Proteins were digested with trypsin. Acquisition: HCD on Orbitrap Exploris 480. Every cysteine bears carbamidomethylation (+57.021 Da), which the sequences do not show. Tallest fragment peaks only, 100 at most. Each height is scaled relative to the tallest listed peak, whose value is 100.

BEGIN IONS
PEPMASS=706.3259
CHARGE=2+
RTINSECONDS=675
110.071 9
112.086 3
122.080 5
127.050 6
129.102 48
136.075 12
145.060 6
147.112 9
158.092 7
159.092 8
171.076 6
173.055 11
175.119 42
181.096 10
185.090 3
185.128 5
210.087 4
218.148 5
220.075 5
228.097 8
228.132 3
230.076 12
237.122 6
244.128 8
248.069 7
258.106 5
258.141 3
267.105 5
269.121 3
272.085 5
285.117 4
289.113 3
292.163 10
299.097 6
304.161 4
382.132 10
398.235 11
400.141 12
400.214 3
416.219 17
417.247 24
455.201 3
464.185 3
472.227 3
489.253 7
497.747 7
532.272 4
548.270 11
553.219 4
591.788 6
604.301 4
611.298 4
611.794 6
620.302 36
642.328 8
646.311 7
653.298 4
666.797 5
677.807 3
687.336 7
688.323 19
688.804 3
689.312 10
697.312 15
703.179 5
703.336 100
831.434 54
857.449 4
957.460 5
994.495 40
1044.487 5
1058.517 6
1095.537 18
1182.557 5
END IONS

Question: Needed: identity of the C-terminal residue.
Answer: It is arginine (R).

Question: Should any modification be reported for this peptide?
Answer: No.

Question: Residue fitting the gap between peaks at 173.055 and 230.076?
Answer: Spacing 57.021 -> glycine (G), residue mass 57.021.

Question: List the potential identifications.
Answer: {"GDGSTYKGNDIER": "very high"}

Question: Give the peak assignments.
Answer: 112.086: imm. R-NH3, 136.075: imm. Y, 145.060: a2+, 158.092: y1-NH3+, 173.055: b2+, 175.119: y1+, 230.076: b3+, 292.163: int(YK), 299.097: b4-H2O+, 304.161: y2+, 400.141: b5-H2O+, 400.214: y3-NH3+, 416.219: y7++, 417.247: y3+, 497.747: y8++, 532.272: y4+, 548.270: y9++, 591.788: y10++, 611.298: y11-H2O++, 611.794: y11-NH3++, 620.302: y11++, 646.311: y5+, 677.807: y12++, 697.312: parent-H2O++, 703.336: y6+, 831.434: y7+, 994.495: y8+, 1095.537: y9+, 1182.557: y10+

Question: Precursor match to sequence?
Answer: The calculated m/z comes out at 706.3260, for an error of -0.2 ppm.

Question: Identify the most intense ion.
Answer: m/z 703.336 is assigned as y6+, that is, the last 6 residues (GNDIER), charge 1+.